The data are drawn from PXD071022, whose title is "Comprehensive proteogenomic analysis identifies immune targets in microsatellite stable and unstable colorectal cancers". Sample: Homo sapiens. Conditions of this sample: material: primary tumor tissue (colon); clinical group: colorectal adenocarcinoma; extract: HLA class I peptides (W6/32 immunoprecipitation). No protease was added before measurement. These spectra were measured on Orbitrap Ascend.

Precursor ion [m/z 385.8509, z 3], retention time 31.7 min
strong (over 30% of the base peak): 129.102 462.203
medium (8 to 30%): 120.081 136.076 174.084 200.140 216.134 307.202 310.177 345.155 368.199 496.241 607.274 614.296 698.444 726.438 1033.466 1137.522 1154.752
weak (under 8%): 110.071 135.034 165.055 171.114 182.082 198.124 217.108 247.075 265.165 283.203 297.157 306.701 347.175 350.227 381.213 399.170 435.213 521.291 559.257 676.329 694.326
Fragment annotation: 136.076 = imm. Y | 182.082 = y1 | 198.124 = b2-H2O | 216.134 = b2 | 310.177 = y2 | 347.175 = b3 | 381.213 = y3 | 462.203 = b4 | 496.241 = y4 | 559.257 = b5 | 676.329 = y6-H2O
Sequence: SKMDPTDAKY
Match confidence: near certain
Modifications: none; Monoisotopic mass: 1154.5278 Da; Mass error: +2.7 ppm; Bond coverage: 8 of 9; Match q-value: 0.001; Protein match: Hsp90 co-chaperone Cdc37 (CDC37, Q16543); Location: 322-331; Taxon: Homo sapiens; Neutral mass: 1154.531 Da